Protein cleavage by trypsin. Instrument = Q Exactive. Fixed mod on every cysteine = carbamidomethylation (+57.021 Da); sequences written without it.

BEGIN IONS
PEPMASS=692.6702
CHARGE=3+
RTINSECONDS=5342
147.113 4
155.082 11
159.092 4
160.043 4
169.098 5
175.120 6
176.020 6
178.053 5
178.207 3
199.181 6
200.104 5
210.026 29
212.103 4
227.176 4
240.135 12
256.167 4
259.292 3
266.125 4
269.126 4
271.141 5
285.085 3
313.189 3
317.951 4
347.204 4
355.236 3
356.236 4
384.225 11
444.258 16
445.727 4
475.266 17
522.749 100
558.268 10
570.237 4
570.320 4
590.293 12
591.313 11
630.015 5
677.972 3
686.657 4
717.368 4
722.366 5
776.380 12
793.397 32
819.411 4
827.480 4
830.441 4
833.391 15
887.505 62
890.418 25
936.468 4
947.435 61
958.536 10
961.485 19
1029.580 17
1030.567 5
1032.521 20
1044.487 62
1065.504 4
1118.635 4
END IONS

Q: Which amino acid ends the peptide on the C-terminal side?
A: That is arginine (R).

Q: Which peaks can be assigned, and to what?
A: 155.08: internal PG, 159.09: immonium W, 169.10: internal AP, 175.12: y1, 212.10: internal PGG, 240.14: internal APA, 269.13: internal PGGG, 347.20: y3, 445.73: b8++, 475.27: y4, 522.75: y10++, 558.27: y11++, 570.24: internal PGGGWD, 590.29: y5, 591.31: b5, 722.37: b6, 776.38: y6, 793.40: b7, 833.39: y7, 890.42: y8, 936.47: y18-H2O++, 947.44: y9, 961.49: b9, 1032.52: b10, 1044.49: y10

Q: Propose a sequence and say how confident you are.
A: ADYKIMAPAAPGGGWDQTAR (99%)

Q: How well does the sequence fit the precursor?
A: Against the calculated m/z of 692.6704, the error is -0.3 ppm.

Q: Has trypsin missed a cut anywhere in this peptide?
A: Yes; the enzyme missed 1, after K4.

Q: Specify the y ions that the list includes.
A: y1, y3, y4, y5, y6, y7, y8, y9, y10 and y11.

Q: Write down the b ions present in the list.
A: b5, b6, b7, b8, b9 and b10.